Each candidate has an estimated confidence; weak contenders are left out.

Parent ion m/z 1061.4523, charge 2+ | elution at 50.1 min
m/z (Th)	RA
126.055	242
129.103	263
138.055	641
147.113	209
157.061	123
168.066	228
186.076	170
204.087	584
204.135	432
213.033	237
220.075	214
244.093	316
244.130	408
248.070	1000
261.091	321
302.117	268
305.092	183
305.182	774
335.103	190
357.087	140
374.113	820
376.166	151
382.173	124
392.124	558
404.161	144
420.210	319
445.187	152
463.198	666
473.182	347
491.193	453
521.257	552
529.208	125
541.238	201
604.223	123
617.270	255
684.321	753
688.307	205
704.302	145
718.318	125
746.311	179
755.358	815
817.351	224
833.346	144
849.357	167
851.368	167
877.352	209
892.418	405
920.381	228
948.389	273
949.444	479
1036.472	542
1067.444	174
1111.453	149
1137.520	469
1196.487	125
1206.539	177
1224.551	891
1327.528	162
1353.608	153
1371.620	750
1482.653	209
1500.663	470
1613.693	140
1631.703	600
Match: SC(+57.02)SGVMEFSTSGHAYTDTGK 0.99
Elemental formula: C87H132N24O34S2 | Theoretical neutral mass: 2120.8779 Da | Matched intensity: 69% | Bonds covered: 18 of 19 | Neutral mass: 2120.890 Da
Peak identities:
- 129.103: y1-H2O
- 147.113: y1
- 204.135: y2
- 220.075: a2
- 244.130: int. SGV
- 248.070: b2
- 261.091: int. ME
- 305.092: int. C(+57.02)SG
- 305.182: y3
- 335.103: b3
- 374.113: b4-H2O
- 392.124: b4
- 404.161: int. C(+57.02)SGV
- 420.210: y4
- 463.198: a5
- 473.182: b5-H2O
- 491.193: b5
- 521.257: y5
- 604.223: b6-H2O
- 684.321: y6
- 755.358: y7
- 892.418: y8
- 949.444: y9
- 1036.472: y10
- 1137.520: y11
- 1206.539: y12-H2O
- 1224.551: y12
- 1353.608: y13-H2O
- 1371.620: y13
- 1482.653: y14-H2O
- 1500.663: y14
- 1613.693: y15-H2O
- 1631.703: y15

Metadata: The study develops StrucGP, an algorithm for interpreting site-specific N-glycan structures on intact glycopeptides from tandem mass spectra. Intact glycopeptides from mouse brain, Drosophila cells and a mixture of four standard glycoproteins were analysed, using different combinations of desalting and enrichment columns and exoglycosidase digestions (sialidase, fucosidase, hexosaminidase, galactosidase) to validate the structure assignments. Conditions of this sample: organism: Mus musculus; material: brain; treatment: hexosaminidase. The peptides come from proteins digested with trypsin. Tandem mass spectra were obtained on Orbitrap Fusion Lumos by means of HCD fragmentation.